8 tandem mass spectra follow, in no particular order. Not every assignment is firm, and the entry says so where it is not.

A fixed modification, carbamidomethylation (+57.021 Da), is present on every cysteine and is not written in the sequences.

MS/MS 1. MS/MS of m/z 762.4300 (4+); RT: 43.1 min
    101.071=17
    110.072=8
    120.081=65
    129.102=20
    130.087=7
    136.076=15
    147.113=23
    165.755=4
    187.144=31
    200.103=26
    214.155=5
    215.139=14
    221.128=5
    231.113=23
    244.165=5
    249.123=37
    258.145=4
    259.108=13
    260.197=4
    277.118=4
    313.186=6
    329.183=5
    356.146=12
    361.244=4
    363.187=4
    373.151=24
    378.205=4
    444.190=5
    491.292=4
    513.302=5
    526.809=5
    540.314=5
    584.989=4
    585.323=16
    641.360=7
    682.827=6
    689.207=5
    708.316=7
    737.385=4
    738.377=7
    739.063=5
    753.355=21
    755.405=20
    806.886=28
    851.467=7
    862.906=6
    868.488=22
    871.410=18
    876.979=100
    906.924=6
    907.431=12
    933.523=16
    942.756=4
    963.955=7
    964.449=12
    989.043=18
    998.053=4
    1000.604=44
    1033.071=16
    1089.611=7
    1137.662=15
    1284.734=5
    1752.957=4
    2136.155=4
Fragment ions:
147.113  y1+
260.197  y2+
361.244  y3+
1000.604  y9+
1137.662  y10+
1284.734  y11+
1752.957  y15+
876.979  y15++
584.989  y15+++
933.523  y16++
1033.071  y18++
1089.611  y19++
215.139  b2+
329.183  b3+
513.302  b5+
641.360  b6+
755.405  b7+
868.488  b8+
129.102  y1-H2O+
130.087  y1-NH3+
989.043  y17-NH3++
738.377  b7-NH3+
851.467  b8-NH3+
187.144  a2+
200.103  internal AQ
313.186  internal LAQ
356.146  internal PEE
753.355  internal PEELFH
101.071  imm. Q
110.072  imm. H
120.081  imm. F
585.323  y15+++ iso1
Hits:
1. TLNLAQNLLAQLPEELFHPLTSLQTLK as its M+1 isotope (0.90)
PTMs: none | Share of listed intensity explained: 66% | From protein: Carboxypeptidase N subunit 2 (CPN2, P22792) | Taxon: Homo sapiens | Residues whose order the peaks leave open: T1-L2, L4-A5, A10-Q11, P13-L16, P19-Q24

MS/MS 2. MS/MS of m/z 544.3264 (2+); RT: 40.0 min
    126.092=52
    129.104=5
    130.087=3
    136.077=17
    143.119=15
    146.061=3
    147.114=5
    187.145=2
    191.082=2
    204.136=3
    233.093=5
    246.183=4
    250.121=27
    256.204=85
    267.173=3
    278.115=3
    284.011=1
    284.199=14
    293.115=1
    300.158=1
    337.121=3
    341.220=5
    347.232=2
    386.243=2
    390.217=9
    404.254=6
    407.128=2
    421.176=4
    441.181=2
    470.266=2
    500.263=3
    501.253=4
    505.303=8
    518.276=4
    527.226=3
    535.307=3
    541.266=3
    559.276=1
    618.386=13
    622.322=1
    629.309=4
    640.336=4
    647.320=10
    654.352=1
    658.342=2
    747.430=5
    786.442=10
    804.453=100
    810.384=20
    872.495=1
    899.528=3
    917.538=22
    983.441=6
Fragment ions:
147.114  y1+
246.183  y2+
347.232  y3+
404.254  y4+
505.303  y5+
618.386  y6+
747.430  y7+
804.453  y8+
917.538  y9+
284.199  b2+
341.220  b3+
470.266  b4+
129.104  y1-H2O+
130.087  y1-NH3+
386.243  y4-H2O+
786.442  y8-H2O+
899.528  y9-H2O+
267.173  b2-NH3+
143.119  a1+
256.204  a2+
300.158  internal LGE
Hits:
1. [Acetyl]-KLGELTGTVK (0.95)
2. K[Acetyl]LGELTGTVK (0.05)
The fragments leave the site open.
PTMs: acetylation on the N-terminus | Share of listed intensity explained: 60% | From protein: Mitochondrial import inner membrane translocase subunit TIM44 (TIMM44, O43615) | Taxon: Homo sapiens | Residues whose order the peaks leave open: none

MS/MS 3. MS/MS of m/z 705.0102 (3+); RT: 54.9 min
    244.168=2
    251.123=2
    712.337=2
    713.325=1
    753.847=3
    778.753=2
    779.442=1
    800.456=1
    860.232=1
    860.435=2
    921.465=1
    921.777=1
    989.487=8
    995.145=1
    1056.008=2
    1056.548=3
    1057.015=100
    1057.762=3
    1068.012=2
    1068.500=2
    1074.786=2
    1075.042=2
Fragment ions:
244.168  y2+
800.456  y7+
251.123  a2+
Hits:
1. MFTAGIDLMDM[Oxidation]ASDILQPK (0.25)
2. MFTAGIDLM[Oxidation]DMASDILQPK (0.20)
3. M[Oxidation]FTAGIDLMDMASDILQPK (0.15)
4. other (0.40)
The fragments leave the site open.

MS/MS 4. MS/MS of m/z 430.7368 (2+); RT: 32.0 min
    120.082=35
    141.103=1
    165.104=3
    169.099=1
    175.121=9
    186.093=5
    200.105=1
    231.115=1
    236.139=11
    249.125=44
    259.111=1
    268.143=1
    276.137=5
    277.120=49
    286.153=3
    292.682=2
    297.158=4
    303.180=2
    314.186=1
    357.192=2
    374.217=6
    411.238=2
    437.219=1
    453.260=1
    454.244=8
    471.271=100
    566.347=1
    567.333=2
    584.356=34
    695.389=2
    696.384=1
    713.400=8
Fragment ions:
175.121  y1+
303.180  y2+
374.217  y3+
471.271  y4+
236.139  y4++
584.356  y5+
292.682  y5++
713.400  y6+
277.120  b2+
286.153  y2-NH3+
357.192  y3-NH3+
453.260  y4-H2O+
454.244  y4-NH3+
567.333  y5-NH3+
695.389  y6-H2O+
259.111  b2-H2O+
249.125  a2+
141.103  internal PA-CO
169.099  internal PA
200.105  internal AQ
297.158  internal PAQ
120.082  imm. F
Hits:
1. FEIPAQR (0.99)
PTMs: none | Share of listed intensity explained: 93% | From protein: Homeobox protein HMX3 (HMX3, A6NHT5) | Taxon: Homo sapiens | Residues whose order the peaks leave open: none

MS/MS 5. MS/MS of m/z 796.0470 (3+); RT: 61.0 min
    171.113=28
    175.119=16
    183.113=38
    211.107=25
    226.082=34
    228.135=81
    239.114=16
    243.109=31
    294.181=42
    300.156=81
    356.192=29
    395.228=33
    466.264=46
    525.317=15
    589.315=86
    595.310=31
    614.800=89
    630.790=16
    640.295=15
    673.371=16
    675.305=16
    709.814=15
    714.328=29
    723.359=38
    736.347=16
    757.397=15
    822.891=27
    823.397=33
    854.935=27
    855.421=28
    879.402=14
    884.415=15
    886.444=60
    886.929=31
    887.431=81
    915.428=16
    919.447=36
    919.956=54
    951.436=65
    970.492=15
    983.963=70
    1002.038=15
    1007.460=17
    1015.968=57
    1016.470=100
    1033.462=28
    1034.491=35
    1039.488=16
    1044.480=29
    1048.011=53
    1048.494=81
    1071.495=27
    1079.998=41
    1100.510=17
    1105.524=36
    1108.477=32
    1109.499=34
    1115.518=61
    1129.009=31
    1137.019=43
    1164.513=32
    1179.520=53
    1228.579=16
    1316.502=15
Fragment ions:
294.181  y2+
395.228  y3+
466.264  y4+
595.310  y5+
723.359  y6+
886.444  y7+
1033.462  y8+
1164.513  y9+
822.891  y13++
886.929  y14++
951.436  y15++
1015.968  y16++
1079.998  y17++
1137.019  y18++
228.135  b2+
356.192  b3+
1100.510  y9-CH4SO+
736.347  y12-NH3++
919.447  y15-CH4SO++
983.963  y16-CH4SO++
1007.460  y16-NH3++
1071.495  y17-NH3++
211.107  b2-NH3+
823.397  y13++ iso1
919.956  y15-CH4SO++ iso1
1016.470  y16++ iso1
Hits:
1. INQEEQRPVQMM[Oxidation]YQEATFK (0.90)
2. INQEEQRPVQM[Oxidation]MYQEATFK (0.10)
The fragments leave the site open.
PTMs: oxidation on M12 | Share of listed intensity explained: 46% | From protein: Serpin B9 (SERPINB9, P50453) | Taxon: Homo sapiens | Residues whose order the peaks leave open: R7-Q10, F18-K19

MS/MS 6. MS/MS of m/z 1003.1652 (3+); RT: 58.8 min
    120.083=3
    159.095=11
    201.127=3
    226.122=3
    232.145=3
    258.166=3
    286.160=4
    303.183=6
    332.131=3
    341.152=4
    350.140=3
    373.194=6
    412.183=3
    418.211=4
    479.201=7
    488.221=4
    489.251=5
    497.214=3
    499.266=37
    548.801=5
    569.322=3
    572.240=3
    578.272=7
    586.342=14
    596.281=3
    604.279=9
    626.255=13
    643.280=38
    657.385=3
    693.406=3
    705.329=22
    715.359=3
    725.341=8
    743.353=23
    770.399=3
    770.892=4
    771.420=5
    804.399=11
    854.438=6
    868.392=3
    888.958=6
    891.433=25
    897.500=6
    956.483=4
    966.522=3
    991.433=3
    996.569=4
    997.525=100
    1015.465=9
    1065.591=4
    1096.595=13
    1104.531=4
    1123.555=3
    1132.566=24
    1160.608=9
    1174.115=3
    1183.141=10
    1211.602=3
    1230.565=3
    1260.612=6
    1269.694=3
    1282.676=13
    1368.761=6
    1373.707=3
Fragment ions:
586.342  y5+
657.385  y6+
771.420  y7+
997.525  y9+
499.266  y9++
1096.595  y10+
548.801  y10++
1282.676  y11+
1183.141  y21++
572.240  b5+
643.280  b6+
868.392  b8+
1015.465  b9+
1211.602  b11+
373.194  y3-NH3+
626.255  b6-NH3+
201.127  a2+
226.122  internal PQ
258.166  internal VW-CO
286.160  internal VW
341.152  internal PEN
569.322  internal PQFPV
120.083  imm. F
159.095  imm. W
Hits:
1. DINDNAPQFPVSQISVWVPENAPVNTR (0.90)
PTMs: none | Share of listed intensity explained: 54% | From protein: Protocadherin-20 (PCDH20, Q8N6Y1) | Taxon: Homo sapiens | Residues whose order the peaks leave open: D1-N5, P7-Q8, P10-V11, S12-V16, P19-E20, P23-R27

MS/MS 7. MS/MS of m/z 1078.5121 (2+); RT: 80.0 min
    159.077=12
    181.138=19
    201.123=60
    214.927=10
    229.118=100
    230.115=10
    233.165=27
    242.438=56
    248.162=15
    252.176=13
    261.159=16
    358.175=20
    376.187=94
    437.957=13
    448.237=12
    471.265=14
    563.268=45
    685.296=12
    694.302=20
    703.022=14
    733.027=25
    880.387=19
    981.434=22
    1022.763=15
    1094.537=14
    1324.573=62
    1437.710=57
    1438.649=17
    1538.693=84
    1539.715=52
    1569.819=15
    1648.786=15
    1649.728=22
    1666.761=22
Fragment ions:
248.162  y2+
448.237  y4+
563.268  y5+
694.302  y6+
880.387  y7+
981.434  y8+
1324.573  y11+
1538.693  y13+
1666.761  y14+
229.118  b2+
376.187  b3+
1649.728  y14-NH3+
358.175  b3-H2O+
471.265  b4-H2O+
201.123  a2+
230.115  internal QT
233.165  internal FI-CO
261.159  internal FI
Hits:
1. EVFIQTLDDLTWMDAETK as its M+1 isotope (0.90)
PTMs: none | Share of listed intensity explained: 65% | From protein: Neprilysin (MME, P08473) | Taxon: Homo sapiens | Residues whose order the peaks leave open: E1-V2, T6-L7, D8-L10, A15-E16, T17-K18

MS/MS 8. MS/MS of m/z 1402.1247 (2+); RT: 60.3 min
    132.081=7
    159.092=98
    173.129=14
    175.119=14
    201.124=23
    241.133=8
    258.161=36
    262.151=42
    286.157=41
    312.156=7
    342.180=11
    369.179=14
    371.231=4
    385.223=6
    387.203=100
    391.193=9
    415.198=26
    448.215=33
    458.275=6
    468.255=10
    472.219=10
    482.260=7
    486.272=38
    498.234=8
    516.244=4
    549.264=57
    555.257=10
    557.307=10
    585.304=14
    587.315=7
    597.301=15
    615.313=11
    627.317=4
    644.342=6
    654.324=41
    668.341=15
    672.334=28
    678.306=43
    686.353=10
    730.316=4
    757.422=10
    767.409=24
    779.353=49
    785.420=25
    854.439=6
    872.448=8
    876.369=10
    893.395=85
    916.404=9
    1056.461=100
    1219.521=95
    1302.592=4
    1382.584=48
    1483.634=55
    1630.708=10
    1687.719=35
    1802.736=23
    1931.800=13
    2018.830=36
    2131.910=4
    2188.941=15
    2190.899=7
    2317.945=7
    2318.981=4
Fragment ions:
175.119  y1+
262.151  y2+
391.193  y3+
448.215  y4+
549.264  y5+
678.306  y6+
779.353  y7+
893.395  y8+
1056.461  y9+
1219.521  y10+
1382.584  y11+
1483.634  y12+
1630.708  y13+
1687.719  y14+
1802.736  y15+
1931.800  y16+
2018.830  y17+
2131.910  y18+
2188.941  y19+
201.124  b2+
387.203  b3+
486.272  b4+
615.313  b5+
672.334  b6+
785.420  b7+
872.448  b8+
876.369  y8-NH3+
468.255  b4-H2O+
597.301  b5-H2O+
654.324  b6-H2O+
767.409  b7-H2O+
854.439  b8-H2O+
1302.592  b12-H2O+
173.129  a2+
458.275  a4+
587.315  a5+
644.342  a6+
757.422  a7+
258.161  internal VW-CO
286.157  internal VW
385.223  internal VWV
415.198  internal WVE
472.219  internal WVEG
159.092  imm. W
Hits:
1. TVWVEGLSEDGFTYYYNTETGESR (0.99)
PTMs: none | Share of listed intensity explained: 89% | From protein: WW domain-binding protein 4 (WBP4, O75554) | Taxon: Homo sapiens | Residues whose order the peaks leave open: T1-V2

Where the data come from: The sample comes from Homo sapiens. The proteins underwent trypsin digestion. Ions fragmented via HCD.